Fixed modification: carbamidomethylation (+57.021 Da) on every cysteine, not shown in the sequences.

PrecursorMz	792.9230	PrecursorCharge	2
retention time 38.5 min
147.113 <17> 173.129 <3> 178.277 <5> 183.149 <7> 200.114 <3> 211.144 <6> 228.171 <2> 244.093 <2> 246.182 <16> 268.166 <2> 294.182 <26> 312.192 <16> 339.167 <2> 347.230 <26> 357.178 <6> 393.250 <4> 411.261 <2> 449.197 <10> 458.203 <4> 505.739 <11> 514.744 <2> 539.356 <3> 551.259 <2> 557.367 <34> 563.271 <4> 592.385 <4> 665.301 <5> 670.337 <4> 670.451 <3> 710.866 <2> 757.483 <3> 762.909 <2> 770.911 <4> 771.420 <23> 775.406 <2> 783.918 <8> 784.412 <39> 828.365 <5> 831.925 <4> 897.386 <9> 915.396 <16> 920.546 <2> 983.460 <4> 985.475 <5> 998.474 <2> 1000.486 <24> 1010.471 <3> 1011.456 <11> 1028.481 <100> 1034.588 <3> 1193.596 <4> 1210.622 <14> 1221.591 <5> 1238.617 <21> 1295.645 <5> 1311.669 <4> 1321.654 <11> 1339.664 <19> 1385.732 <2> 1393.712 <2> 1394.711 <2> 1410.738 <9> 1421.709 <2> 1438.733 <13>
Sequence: [+43.0058]-RSTYNYSLPITVK [moderate, 70%]
Observed mass: 1583.831 Da
Peak labels: 147.113 [y1], 183.149 [internal-LP-CO], 200.114 [b1], 211.144 [internal-LP], 228.171 [y2-H2O], 246.182 [y2], 294.182 [internal-PIT-H2O], 312.192 [internal-PIT], 347.230 [y3], 411.261 [internal-SLPI], 449.197 [b7-H2O^2], 458.203 [b7^2], 505.739 [b8-H2O^2], 514.744 [b8^2], 539.356 [y5-H2O], 551.259 [b4], 557.367 [y5], 563.271 [b9^2], 665.301 [b5], 670.337 [b11^2], 670.451 [y6], 710.866 [b12-H2O^2], 757.483 [y7], 783.918 [parent-H2O^2], 784.412 [parent-NH3^2], 828.365 [b6], 897.386 [b7-H2O], 915.396 [b7], 920.546 [y8], 1000.486 [a8], 1010.471 [b8-H2O], 1011.456 [b8-NH3], 1028.481 [b8], 1034.588 [y9], 1210.622 [a10], 1221.591 [b10-NH3], 1238.617 [b10], 1311.669 [a11], 1321.654 [b11-H2O], 1339.664 [b11], 1385.732 [y12], 1410.738 [a12], 1421.709 [b12-NH3], 1438.733 [b12]

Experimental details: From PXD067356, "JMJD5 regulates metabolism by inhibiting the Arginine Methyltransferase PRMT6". Species listed for the study: Homo sapiens and Mus musculus. The sample: genotype: JMJD5 wild type. The proteins were cleaved with trypsin. Fragmentation was carried out by HCD, with Orbitrap Fusion Lumos as the instrument.